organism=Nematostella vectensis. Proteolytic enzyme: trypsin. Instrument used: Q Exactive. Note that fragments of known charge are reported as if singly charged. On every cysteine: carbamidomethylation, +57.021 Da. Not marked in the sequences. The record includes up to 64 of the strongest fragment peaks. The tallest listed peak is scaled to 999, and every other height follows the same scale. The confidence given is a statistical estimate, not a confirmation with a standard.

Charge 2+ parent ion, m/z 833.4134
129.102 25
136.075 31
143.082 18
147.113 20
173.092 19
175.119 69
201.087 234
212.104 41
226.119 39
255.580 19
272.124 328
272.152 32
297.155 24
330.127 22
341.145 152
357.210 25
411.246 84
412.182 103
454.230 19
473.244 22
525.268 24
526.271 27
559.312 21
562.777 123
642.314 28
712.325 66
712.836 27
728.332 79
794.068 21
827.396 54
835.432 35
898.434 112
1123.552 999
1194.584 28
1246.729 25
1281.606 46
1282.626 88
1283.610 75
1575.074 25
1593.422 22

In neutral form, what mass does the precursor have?
1664.812 Da, where the mass equals 2 times (m/z − 1.00728).

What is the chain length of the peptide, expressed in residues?
A total of 16 residues.

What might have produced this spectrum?
AEALSAPQAVSDDVHR (prob. 0.99)

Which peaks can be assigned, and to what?
173.092 a2; 175.119 y1; 201.087 b2; 226.119 int(PQ); 272.124 b3; 297.155 int(APQ); 330.127 int(DDV); 411.246 y3; 454.230 b5-H2O; 525.268 b6-H2O; 526.271 y4; 728.332 y6; 827.396 y7; 898.434 y8; 1123.552 y10; 1194.584 y11; 1281.606 y12

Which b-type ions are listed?
b2 and b3.

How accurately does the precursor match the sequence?
The error is +0.3 ppm relative to the theoretical m/z of 833.4132.

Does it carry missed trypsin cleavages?
No missed cleavages.